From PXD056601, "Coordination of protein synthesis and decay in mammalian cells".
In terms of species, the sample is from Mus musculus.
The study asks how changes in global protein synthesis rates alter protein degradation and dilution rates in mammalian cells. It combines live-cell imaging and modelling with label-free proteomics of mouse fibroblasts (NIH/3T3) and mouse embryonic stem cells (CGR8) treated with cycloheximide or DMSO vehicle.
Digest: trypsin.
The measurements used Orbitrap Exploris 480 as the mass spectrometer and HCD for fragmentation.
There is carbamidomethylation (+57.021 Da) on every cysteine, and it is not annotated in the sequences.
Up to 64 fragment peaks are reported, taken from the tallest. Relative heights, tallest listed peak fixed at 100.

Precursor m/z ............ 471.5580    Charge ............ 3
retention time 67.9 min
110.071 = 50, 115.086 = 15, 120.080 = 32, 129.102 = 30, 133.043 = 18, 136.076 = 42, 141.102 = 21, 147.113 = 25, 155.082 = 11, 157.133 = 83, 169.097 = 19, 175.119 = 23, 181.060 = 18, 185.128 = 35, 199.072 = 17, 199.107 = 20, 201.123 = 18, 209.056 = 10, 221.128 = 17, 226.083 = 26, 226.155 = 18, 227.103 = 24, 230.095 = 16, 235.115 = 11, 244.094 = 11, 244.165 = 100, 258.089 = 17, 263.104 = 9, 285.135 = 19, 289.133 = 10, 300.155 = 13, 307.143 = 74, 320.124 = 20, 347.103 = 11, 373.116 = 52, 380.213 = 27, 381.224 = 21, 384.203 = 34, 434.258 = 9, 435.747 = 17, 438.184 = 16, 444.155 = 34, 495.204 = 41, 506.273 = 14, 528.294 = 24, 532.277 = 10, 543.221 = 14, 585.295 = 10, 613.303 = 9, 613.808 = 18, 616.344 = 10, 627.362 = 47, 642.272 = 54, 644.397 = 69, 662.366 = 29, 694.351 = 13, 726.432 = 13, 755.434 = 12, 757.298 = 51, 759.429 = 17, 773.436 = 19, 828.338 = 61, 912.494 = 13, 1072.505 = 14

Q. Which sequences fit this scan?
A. ENPCDAVVFHPK
P(correct): 99%
Other possibilities: nothing close

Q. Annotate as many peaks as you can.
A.
110.071  Imm-H
120.080  Imm-F
129.102  y1-H2O
133.043  Imm-C(cam)
147.113  y1
226.083  b2-H2O
226.155  y2-H2O
244.094  b2
244.165  y2
347.103  int CDA
373.116  int PCD
381.224  y3
384.203  int VFH
444.155  int PCDA
528.294  y4
543.221  int PCDAV
585.295  y10++
627.362  y5
726.432  y6
912.494  y8